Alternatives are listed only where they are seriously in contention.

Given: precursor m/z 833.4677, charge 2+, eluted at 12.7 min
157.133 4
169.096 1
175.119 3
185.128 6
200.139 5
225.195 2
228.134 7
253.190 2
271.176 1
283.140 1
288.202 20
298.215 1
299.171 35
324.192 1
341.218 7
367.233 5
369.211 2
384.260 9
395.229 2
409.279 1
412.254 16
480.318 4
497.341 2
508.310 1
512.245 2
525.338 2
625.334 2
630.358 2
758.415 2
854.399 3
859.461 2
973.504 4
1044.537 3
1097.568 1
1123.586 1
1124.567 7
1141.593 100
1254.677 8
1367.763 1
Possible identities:
  ALNLLPANTQINDIR	about even, 50%
  AINLLPANTQINDIR	about even, 50%
Matched peaks, assuming the first: 1141.593 (y10); 299.171 (b3); 288.202 (y2); 412.254 (b4); 384.260 (a4); 1254.677 (y11); 228.134 (LN internal); 341.218 (LNL internal); 1124.567 (y10-NH3); 185.128 (b2); 200.139 (LN-CO internal); 157.133 (a2); 973.504 (y8); 1044.537 (y9); 175.119 (y1); 859.461 (y7); 395.229 (b4-NH3); 497.341 (a5); 525.338 (b5); 512.245 (PANTQ internal); 758.415 (y6); 630.358 (y5); 625.334 (PANTQI internal); 271.176 (a3); 1123.586 (y10-H2O); 508.310 (b5-NH3); 169.096 (PA internal); 1367.763 (y12); 283.140 (PAN internal)

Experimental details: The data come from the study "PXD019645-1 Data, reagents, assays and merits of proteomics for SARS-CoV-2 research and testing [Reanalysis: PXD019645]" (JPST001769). The peptides come from proteins digested with trypsin. The instrument used was Orbitrap Fusion Lumos.